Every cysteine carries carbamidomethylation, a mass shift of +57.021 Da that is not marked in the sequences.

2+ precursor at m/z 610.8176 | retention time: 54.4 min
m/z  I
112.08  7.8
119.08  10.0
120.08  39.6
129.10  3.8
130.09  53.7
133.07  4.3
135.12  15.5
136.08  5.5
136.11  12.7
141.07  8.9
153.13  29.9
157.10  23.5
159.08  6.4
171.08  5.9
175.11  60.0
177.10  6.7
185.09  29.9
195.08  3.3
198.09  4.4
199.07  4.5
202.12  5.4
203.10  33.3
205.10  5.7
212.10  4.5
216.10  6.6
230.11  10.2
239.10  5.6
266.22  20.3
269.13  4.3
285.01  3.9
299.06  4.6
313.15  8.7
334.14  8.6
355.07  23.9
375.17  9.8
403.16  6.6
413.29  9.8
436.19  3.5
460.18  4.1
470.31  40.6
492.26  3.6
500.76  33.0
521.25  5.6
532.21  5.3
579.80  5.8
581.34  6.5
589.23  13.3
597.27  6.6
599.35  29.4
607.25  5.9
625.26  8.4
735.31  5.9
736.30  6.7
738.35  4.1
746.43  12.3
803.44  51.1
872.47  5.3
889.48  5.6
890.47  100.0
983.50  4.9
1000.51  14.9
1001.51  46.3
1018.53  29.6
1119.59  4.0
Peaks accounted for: 153.13 [y1 +K[Label:13C(6)]]; 266.22 [y2 +L]; 413.29 [y3 +F]; 470.31 [y4 +G]; 599.35 [y5 +E]; 746.43 [y6 +F]; 803.44 [y7 +G]; 890.47 [y8 +S]; 1018.53 [y9 +Q]; 1119.59 [y10 +T]; 203.10 [b2 +TT]; 135.12 [y1-H2O]; 136.11 [y1-NH3]; 581.34 [y5-H2O]; 872.47 [y8-H2O]; 1000.51 [y9-H2O]; 1001.51 [y9-NH3]; 500.76 [y9-H2O(2+)]; 185.09 [b2-H2O]; 313.15 [b3-H2O]; 175.11 [a2]; 177.10 [GF-CO internal]; 198.09 [QS-H2O internal]; 202.12 [TQ-CO internal]; 205.10 [GF internal]; 212.10 [TQ-H2O internal]; 216.10 [QS internal]; 230.11 [TQ internal]; 334.14 [GFE internal]; 120.08 [immonium F]
Peptide call: TTQSGFEGFLK[Label:13C(6)]
Certainty: firm, 99%
Modifications: a heavy SILAC label on K11 | Elemental formula: C49[13C]6H83N13O18 | Calculated mass: 1219.6180 Da | Precursor error: +2.1 ppm | Intensity explained: 71% | Bonds covered: 10 of 10 | Organism: Mus musculus | Order not fixed by the main ion series: none

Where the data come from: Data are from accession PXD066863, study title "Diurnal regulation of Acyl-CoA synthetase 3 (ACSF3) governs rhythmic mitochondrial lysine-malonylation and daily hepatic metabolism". Origin (species): Mus musculus. Recorded for this sample: material: liver; genotype: Acsf3 knockdown (sh-Acsf3); time: 21 hour; extract: anti-malonyl-lysine antibody enrichment; spike-in: heavy SILAC liver reference mix. Proteins were proteolysed with trypsin. Instrument used: Orbitrap Exploris 480. Fragmentation used: HCD.